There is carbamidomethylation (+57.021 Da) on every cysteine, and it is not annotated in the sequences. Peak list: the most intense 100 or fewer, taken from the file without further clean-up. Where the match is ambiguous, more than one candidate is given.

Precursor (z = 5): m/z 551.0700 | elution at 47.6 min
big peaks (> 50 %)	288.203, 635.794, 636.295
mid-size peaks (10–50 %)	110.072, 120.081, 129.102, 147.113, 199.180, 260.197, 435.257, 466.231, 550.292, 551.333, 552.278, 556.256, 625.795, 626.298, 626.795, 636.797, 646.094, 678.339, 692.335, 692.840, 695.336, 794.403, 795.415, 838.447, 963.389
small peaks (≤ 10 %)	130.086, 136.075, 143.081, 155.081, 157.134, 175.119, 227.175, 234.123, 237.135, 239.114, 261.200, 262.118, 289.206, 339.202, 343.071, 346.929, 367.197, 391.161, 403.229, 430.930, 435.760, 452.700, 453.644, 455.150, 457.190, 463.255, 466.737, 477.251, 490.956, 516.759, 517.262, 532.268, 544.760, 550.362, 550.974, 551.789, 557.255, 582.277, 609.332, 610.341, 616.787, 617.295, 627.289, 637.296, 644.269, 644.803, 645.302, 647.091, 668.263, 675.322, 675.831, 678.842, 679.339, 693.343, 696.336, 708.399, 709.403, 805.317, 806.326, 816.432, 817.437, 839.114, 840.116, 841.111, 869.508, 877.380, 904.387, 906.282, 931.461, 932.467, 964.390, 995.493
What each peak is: y1 +R 175.12, y2 +L 288.20, y3 +D 403.23, y4 +E 532.27, y5 +Y 695.34, y6 +V 794.40, y7 +H 931.46, y7^2+ 466.23, y8^2+ +T 516.76, y9^2+ +M 582.28, y10^2+ +S 625.80, y11^2+ +V 675.32, b12^2+ 644.80, y10-H2O^2+ 616.79, b4-H2O 367.20, b8-H2O 816.43, b9-H2O^2+ 477.25, b12-H2O^2+ 635.79, b13-H2O^2+ 692.34, AA internal 143.08, VH internal 237.14, TH internal 239.11, HSDD internal 455.15, imm(H) 110.07, imm(Y) 136.08, y2 iso1 289.21, y7^2+ iso1 466.74, y8^2+ iso1 517.26, y10^2+ iso1 626.30, y10^2+ iso2 626.80, b12-H2O^2+ iso1 636.30, b12-H2O^2+ iso2 636.80, b12-H2O^2+ iso3 637.30, b12^2+ iso1 645.30, b13-H2O^2+ iso1 692.84, b13-H2O^2+ iso2 693.34, y5 iso1 696.34, b8-H2O iso1 817.44, y7 iso1 932.47
Hits:
1. EAAIVHNVHSDDLVSMTHVYEDLR isolated at M+1	0.90
Mods: none; Calculated monoisotopic mass: 2749.3130 Da; Intensity explained: 54%; Protein: E3 ubiquitin-protein ligase ZNRF4 (ZNRF4, Q8WWF5); Location: 181-204; Taxon: Homo sapiens; Measured neutral mass: 2750.314 Da (M+1 peak); Order not fixed by the main ion series: E1-D12

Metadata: Organism of origin: Homo sapiens. Fragmentation = HCD.